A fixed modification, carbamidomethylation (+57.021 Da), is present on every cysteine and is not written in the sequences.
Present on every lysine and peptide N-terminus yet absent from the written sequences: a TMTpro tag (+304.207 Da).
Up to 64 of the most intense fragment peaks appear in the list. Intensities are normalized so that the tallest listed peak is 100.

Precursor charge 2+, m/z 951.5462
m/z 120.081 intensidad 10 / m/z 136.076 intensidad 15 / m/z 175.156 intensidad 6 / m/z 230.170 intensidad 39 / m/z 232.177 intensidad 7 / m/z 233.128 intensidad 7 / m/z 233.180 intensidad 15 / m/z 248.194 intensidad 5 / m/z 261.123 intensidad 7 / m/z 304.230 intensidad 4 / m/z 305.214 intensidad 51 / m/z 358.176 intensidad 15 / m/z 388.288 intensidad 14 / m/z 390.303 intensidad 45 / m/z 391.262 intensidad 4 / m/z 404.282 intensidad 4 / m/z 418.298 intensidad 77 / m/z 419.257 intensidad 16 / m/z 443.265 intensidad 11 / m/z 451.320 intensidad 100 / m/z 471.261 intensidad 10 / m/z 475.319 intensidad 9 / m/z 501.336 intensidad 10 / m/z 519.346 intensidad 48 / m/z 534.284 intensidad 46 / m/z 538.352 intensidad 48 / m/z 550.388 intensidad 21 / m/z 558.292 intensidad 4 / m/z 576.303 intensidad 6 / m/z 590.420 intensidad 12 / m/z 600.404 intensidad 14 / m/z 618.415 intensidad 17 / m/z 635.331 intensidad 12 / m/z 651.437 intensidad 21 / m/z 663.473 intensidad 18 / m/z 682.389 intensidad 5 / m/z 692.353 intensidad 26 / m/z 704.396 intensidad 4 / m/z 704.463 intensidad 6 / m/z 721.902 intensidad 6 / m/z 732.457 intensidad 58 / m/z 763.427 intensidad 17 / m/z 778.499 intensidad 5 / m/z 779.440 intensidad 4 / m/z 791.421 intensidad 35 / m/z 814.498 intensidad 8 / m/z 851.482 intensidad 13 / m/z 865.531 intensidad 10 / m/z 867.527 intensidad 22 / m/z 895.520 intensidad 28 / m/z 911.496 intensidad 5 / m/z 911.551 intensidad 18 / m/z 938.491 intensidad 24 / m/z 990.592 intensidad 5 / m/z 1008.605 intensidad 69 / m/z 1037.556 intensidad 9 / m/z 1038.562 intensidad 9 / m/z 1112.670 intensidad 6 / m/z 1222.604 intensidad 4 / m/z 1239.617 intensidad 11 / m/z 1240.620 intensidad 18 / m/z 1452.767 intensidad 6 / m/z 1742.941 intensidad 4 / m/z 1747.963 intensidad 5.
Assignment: NDTGVFVSDIVK
Probability: 99%
Next best: none
Modified residues: only the fixed ones
Calculated mass: 1901.0755 Da
Precursor error: +1.2 ppm
Protein: Multiple PDZ domain protein (Mpdz, O55164)
Residues: 1729-1740
Neutral mass: 1901.078 Da
Explained peaks: 451.32 [y1 +K], 550.39 [y2 +V], 663.47 [y3 +I], 778.50 [y4 +D], 865.53 [y5 +S], 419.26 [b1 +N], 534.28 [b2 +D], 635.33 [b3 +T], 692.35 [b4 +G], 791.42 [b5 +V], 938.49 [b6 +F], 1037.56 [b7 +V], 1239.62 [b9 +SD], 391.26 [a1], 763.43 [a5], 120.08 [imm F], 305.21 [intact tag], 1038.56 [b7 iso1]

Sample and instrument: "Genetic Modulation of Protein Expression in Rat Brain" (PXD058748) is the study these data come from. Sample origin: Rattus norvegicus. Conditions of this sample: material: whole brain. The digesting enzyme was trypsin. The peptide ions were fragmented by HCD; the mass spectrometer was Orbitrap Fusion.